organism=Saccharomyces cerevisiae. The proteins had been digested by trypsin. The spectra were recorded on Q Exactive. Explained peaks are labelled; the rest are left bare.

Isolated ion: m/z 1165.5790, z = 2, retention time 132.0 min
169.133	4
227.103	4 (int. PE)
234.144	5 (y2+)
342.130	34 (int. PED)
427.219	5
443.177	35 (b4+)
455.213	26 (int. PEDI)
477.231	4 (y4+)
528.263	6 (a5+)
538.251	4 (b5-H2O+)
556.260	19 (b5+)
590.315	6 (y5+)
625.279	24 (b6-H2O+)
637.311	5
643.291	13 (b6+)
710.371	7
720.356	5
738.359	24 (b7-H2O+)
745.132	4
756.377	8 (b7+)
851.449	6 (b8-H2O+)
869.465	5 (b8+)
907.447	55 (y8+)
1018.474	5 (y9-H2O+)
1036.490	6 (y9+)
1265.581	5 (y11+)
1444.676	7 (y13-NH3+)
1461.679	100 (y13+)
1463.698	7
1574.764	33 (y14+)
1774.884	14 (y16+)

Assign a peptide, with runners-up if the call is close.
TPEDISILPVNDEPGYLQDSK [99%]

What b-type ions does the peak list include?
b4, b5, b6, b7 and b8.

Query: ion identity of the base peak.
The peak at m/z 1461.679 belongs to y13+, i.e. the last 13 residues (PVNDEPGYLQDSK), charge 1+.